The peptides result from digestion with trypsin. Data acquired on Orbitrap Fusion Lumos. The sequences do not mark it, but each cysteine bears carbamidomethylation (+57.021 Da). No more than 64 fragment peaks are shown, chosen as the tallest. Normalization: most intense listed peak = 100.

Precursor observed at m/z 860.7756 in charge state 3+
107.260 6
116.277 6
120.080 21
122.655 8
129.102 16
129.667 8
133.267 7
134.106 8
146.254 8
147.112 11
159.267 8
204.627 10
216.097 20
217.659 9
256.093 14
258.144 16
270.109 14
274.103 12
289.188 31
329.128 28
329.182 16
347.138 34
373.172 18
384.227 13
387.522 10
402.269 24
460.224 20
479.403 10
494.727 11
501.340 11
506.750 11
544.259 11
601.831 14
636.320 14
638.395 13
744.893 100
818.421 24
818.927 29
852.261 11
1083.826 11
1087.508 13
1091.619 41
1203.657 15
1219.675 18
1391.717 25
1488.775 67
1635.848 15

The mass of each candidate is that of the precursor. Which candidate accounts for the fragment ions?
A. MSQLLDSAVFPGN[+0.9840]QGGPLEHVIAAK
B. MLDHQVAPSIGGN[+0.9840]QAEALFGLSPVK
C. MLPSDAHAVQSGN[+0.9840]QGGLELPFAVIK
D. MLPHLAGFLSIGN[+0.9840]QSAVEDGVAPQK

MSQLLDSAVFPGN[+0.9840]QGGPLEHVIAAK, labeled A.

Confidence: 0.90
Identified fragments: Imm-F = 120.080, y1-H2O = 129.102, y1 = 147.112, int SQ = 216.097, int DSA-H2O = 256.093, int SAV = 258.144, int PGN[+0.9840] = 270.109, int DSA = 274.103, y3 = 289.188, b3-H2O = 329.128, int SQL = 329.182, b3 = 347.138, int DSAV = 373.172, y7 2+ = 384.227, y4 = 402.269, b4 = 460.224, y5 = 501.340, y12-NH3 2+ = 601.831, y6 = 638.395, y15 2+ = 744.893, y16 2+ = 818.421, y16 2+ M+1 = 818.927, y11 = 1091.619, y12 = 1219.675, y14 = 1391.717, y15 = 1488.775, y16 = 1635.848